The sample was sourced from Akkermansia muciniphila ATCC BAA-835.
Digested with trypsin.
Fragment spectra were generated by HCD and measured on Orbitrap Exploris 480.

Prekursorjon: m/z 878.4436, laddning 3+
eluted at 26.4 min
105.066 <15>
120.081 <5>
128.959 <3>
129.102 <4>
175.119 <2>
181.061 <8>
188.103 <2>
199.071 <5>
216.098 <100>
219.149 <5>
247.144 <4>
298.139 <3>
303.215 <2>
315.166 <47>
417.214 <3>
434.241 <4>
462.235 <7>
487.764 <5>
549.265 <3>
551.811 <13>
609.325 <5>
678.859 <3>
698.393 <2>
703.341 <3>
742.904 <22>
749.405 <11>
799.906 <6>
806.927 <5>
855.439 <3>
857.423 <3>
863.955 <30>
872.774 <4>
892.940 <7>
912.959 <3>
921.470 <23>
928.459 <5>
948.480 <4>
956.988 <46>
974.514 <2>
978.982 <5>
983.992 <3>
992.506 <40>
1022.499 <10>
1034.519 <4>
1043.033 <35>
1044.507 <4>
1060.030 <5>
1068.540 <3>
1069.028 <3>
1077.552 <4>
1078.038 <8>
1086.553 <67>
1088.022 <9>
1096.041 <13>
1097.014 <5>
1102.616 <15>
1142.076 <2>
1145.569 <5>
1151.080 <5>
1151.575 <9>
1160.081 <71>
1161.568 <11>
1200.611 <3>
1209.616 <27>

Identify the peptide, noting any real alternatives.
  SQVFSTAADNQPAVDIRICQGERK 0.99

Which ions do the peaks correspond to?
303.215 -> y2+ | 1102.616 -> y9+ | 551.811 -> y9++ | 609.325 -> y10++ | 742.904 -> y13++ | 806.927 -> y14++ | 863.955 -> y15++ | 921.470 -> y16++ | 956.988 -> y17++ | 992.506 -> y18++ | 1043.033 -> y19++ | 1086.553 -> y20++ | 1160.081 -> y21++ | 1209.616 -> y22++ | 216.098 -> b2+ | 315.166 -> b3+ | 462.235 -> b4+ | 549.265 -> b5+ | 129.102 -> y1-H2O+ | 1200.611 -> y10-NH3+ | 855.439 -> y15-NH3++ | 912.959 -> y16-NH3++ | 983.992 -> y18-NH3++ | 1034.519 -> y19-NH3++ | 1078.038 -> y20-NH3++ | 1151.080 -> y21-H2O++ | 1151.575 -> y21-NH3++ | 199.071 -> b2-NH3+ | 298.139 -> b3-NH3+ | 703.341 -> b7-H2O+ | 948.480 -> b18-H2O++ | 188.103 -> a2+ | 434.241 -> a4+ | 872.774 -> p-NH3+++ | 219.149 -> VF-CO internal | 247.144 -> VF internal | 120.081 -> immonium F

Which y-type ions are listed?
y2, y9, y10, y13, y14, y15, y16, y17, y18, y19, y20, y21 and y22.